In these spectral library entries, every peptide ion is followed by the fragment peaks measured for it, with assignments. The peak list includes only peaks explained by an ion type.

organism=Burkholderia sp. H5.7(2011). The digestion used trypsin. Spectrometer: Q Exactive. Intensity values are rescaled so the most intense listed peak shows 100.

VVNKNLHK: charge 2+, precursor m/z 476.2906
72.081 <100.0> [immonium V]
84.081 <27.7> [immonium K-17]
86.098 <1.9> [immonium L/I]
87.056 <2.3> [immonium N]
110.072 <14.6> [immonium H]
129.103 <23.5> [y1-18]
130.087 <11.6> [y1-17]
147.113 <21.9> [y1]
171.149 <94.4> [a2]
199.144 <32.9> [b2]
214.121 <2.3> [internal VN]
243.146 <2.7> [internal NK]
266.161 <6.4> [y2-18]
284.171 <15.8> [y2]
357.188 <2.7> [internal NKN]
365.195 <2.3> [internal NLH]
368.711 <7.1> [y6-17^2]
377.223 <21.7> [y6^2]
397.256 <2.9> [y3]
418.245 <3.7> [y7-17^2]
426.756 <35.3> [y7^2]
467.284 <7.2> [p-18^2]
467.779 <9.8> [p-17^2]
470.269 <6.5> [internal NKNL]
493.291 <3.7> [y4-18]
511.298 <13.8> [y4]
639.397 <17.1> [y5]
668.407 <3.0> [b6]
736.411 <9.1> [y6-17]
753.438 <68.0> [y6]
805.466 <7.7> [b7]
852.503 <9.4> [y7]
Confidence in the match: secure, 99%

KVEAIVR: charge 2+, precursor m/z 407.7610
72.082 <24.2> [immonium V]
84.045 <8.0> [immonium E-18]
84.081 <100.0> [immonium K-17]
86.097 <21.5> [immonium L/I]
101.108 <7.4> [a1]
102.056 <3.5> [immonium E]
112.087 <3.6> [immonium R-17]
158.093 <3.6> [y1-17]
175.119 <23.0> [y1]
210.161 <3.1> [b2-18]
211.145 <3.2> [b2-17]
228.170 <3.5> [b2]
257.160 <4.6> [y2-17]
274.187 <5.1> [y2]
357.216 <2.7> [b3]
387.272 <2.1> [y3]
458.310 <7.5> [y4]
587.352 <21.2> [y5]
686.423 <8.2> [y6]
Confidence in the match: secure, 99%

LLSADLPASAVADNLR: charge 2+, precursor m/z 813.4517
173.129 <1.9> [internal LS-28]
175.119 <5.2> [y1]
199.181 <15.3> [a2]
201.124 <3.7> [internal LS]
227.176 <12.4> [b2]
229.119 <3.0> [internal DL]
274.103 <12.8> [internal SAD]
296.198 <3.2> [b3-18]
300.157 <2.1> [internal ADL]
314.209 <4.2> [b3]
367.236 <3.2> [b4-18]
387.187 <9.7> [internal LSAD]
402.247 <6.1> [y3]
472.277 <4.3> [a5]
482.263 <9.7> [b5-18]
500.272 <14.1> [b5]
507.276 <4.2> [y10^2]
517.276 <1.9> [y4]
585.365 <3.4> [a6]
588.310 <4.9> [y5]
595.344 <2.8> [b6-18]
613.362 <1.9> [b6]
687.387 <4.0> [y6]
758.421 <4.6> [y7]
845.450 <7.3> [y8]
916.488 <5.3> [y9]
995.520 <2.7> [y10-18]
996.517 <2.9> [y10-17]
1013.540 <100.0> [y10]
1126.622 <9.2> [y11]
1241.652 <9.2> [y12]
1312.685 <3.7> [y13]
1399.730 <9.6> [y14]
Confidence in the match: secure, 99%

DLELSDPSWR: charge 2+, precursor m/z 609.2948
84.045 <5.5> [immonium E-18]
86.097 <36.8> [immonium L/I]
102.055 <7.1> [immonium E]
159.092 <2.3> [immonium W]
175.119 <10.1> [y1]
201.124 <74.9> [a2]
215.139 <7.4> [internal LE-28]
225.124 <2.4> [internal LE-18]
229.119 <39.2> [b2]
243.134 <4.7> [internal LE]
340.151 <2.1> [b3-18]
358.161 <21.1> [b3]
527.276 <2.5> [y4-18]
528.258 <5.5> [y4-17]
545.284 <100.0> [y4]
660.311 <6.3> [y5]
747.341 <22.2> [y6]
860.425 <22.5> [y7]
989.472 <14.6> [y8]
Confidence in the match: secure, 99%

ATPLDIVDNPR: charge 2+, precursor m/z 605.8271
86.097 <37.1> [immonium L/I]
145.097 <14.9> [a2]
173.092 <10.8> [b2]
175.119 <9.3> [y1]
183.150 <72.1> [internal PL-28]
201.124 <4.8> [internal LD-28]
211.144 <30.3> [internal PL]
229.119 <2.2> [internal LD]
252.134 <6.5> [b3-18]
255.145 <7.3> [y2-17]
272.172 <15.4> [y2]
326.171 <49.9> [internal PLD]
369.190 <2.8> [y3-17]
386.215 <28.2> [y3]
439.257 <11.0> [internal PLDI]
501.241 <20.8> [y4]
519.784 <28.5> [y9^2]
538.322 <2.6> [internal PLDIV]
600.310 <42.3> [y5]
653.353 <3.0> [internal PLDIVD]
713.395 <35.7> [y6]
811.400 <2.2> [y7-17]
828.422 <100.0> [y7]
941.507 <30.4> [y8]
1038.559 <20.8> [y9]
Confidence in the match: secure, 99%